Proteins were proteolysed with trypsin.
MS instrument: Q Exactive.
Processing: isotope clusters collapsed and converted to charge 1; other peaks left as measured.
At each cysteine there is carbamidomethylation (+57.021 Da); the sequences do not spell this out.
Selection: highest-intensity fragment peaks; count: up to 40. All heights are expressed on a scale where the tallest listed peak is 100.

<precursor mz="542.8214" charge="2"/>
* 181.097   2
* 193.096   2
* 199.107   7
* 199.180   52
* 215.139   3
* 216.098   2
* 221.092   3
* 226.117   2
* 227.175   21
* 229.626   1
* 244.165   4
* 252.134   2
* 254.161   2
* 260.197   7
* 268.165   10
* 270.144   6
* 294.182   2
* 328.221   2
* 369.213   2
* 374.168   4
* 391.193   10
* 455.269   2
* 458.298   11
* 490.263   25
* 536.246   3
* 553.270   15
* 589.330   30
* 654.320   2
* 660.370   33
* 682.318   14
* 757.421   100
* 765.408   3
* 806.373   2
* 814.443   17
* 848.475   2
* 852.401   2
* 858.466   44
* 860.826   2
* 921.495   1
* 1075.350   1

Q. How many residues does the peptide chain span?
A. The peptide is 10 residues long.

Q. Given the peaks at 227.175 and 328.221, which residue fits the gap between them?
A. Observed 101.046, residue mass 101.048, matched to threonine (T).

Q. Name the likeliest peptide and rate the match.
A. LITPAVVSER [99%]

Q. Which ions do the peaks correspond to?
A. internal TP-H2O = 181.10; internal TP = 199.11; a2 = 199.18; internal IT = 215.14; b2 = 227.18; internal TPA-H2O = 252.13; internal PAV = 268.17; internal TPA = 270.14; b3 = 328.22; internal TPAV = 369.21; y3-NH3 = 374.17; y3 = 391.19; y4 = 490.26; y5 = 589.33; y6 = 660.37; y7 = 757.42; y8 = 858.47